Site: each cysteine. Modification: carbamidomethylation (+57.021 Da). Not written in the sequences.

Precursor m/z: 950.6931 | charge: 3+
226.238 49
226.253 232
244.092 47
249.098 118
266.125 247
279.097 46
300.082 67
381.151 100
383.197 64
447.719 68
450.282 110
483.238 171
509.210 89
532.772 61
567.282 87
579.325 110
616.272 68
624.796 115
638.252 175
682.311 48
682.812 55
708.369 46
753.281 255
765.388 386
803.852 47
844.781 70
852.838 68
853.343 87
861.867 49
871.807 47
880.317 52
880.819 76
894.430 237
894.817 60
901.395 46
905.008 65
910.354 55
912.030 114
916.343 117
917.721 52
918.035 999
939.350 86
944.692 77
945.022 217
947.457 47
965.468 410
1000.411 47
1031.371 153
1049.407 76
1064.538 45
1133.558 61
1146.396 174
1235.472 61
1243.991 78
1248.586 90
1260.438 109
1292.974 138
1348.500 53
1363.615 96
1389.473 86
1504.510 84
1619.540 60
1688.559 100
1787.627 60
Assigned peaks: 450.282 y3 +FRK, 579.325 y4 +E, 708.369 y5 +E, 765.388 y6 +G, 383.197 y6^2, 894.430 y7 +E, 447.719 y7^2, 965.468 y8 +A, 483.238 y8^2, 1064.538 y9 +V, 532.772 y9^2, 616.272 y10^2 +S[Phospho], 852.838 y14^2, 910.354 y15^2 +D, 1049.407 y17^2 +YD, 1235.472 y21^2, 1292.974 y22^2 +D, 905.008 y23^3 +Q, 266.125 b2 +HQ, 381.151 b3 +D, 509.210 b5 +GA, 638.252 b6 +E, 753.281 b7 +D, 916.343 b8 +Y, 1031.371 b9 +D, 1146.396 b10 +D, 1260.438 b11 +N, 1389.473 b12 +E, 1504.510 b13 +D, 1619.540 b14 +D, 947.457 y8-H2O, 1133.558 y10-H3PO4, 567.282 y10-H3PO4^2, 1248.586 y11-H3PO4, 624.796 y11-H3PO4^2, 1363.615 y12-H3PO4, 682.311 y12-H3PO4^2, 803.852 y14-H3PO4^2, 1000.411 y17-H3PO4^2, 1243.991 y22-H3PO4^2, 1348.500 y23-NH3^2, 249.098 b2-NH3, 1688.559 b15-H3PO4, 844.781 b15-H3PO4^2, 1787.627 b16-H3PO4, 918.035 parent-H3PO4^3, 944.692 parent-H2O^3, 945.022 parent-NH3^3, 244.092 int(QD), 279.097 int(DY), 682.812 y12-H3PO4^2 isotope, 853.343 y14^2 isotope
Possible identities:
1. HQDGAEDYDDNEDDS[Phospho]VAEGEEFRK (almost certain, 99%)
PTMs: phosphorylation on S15 | Theoretical neutral mass: 2849.0573 Da | Error: +0.0 ppm | Intensity explained: 88% | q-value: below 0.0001

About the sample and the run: Species: Arabidopsis thaliana. Experimental condition: strain: Col-0; genotype: wild type; material: root; treatment: abscisic acid (ABA); dose: 50 µM; time: 0 min; extract: phosphopeptide enrichment (HAMMOC). The enzyme used for digestion was trypsin. Acquired on Q Exactive with HCD.